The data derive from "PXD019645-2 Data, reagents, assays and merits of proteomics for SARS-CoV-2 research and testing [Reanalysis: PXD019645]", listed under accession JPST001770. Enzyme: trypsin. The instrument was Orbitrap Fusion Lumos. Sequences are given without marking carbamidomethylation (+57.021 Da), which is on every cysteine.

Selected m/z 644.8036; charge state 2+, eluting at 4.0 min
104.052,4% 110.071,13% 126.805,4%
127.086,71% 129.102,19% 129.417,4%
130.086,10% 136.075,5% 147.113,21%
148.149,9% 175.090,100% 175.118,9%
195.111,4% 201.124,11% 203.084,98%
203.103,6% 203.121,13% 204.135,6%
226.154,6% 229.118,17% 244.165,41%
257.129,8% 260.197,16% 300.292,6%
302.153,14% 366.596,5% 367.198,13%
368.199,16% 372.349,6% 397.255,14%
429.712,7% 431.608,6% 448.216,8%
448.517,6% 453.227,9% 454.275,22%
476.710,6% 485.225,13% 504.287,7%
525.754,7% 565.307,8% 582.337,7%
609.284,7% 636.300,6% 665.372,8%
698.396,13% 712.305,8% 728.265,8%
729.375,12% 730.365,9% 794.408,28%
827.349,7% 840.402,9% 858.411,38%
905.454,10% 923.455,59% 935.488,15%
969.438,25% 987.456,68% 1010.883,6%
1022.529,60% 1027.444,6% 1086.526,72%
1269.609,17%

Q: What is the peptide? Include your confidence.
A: AMVEEM[+15.9949]QGHLK
Match probability: 99%

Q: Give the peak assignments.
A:
ion	m/z
a2+	175.09
b2+	203.08
y9+	1086.53
y8+	987.46
y9-CH4SO+	1022.53
y8-CH4SO+	923.46
y7+	858.41
y8-H2O+	969.44
y4+	454.28
y1+	147.11
y1-H2O+	129.10
internal VE	229.12
y2+	260.20
y3+	397.26
b3+	302.15
y8-H2O++	485.23
imm. H	110.07
y6+	729.38
internal VE-CO	201.12
y1-NH3+	130.09
y7-H2O+	840.40
y6-CH4SO+	665.37
y5-NH3+	565.31
y5+	582.34
y10++	609.28
y7++	429.71
imm. M	104.05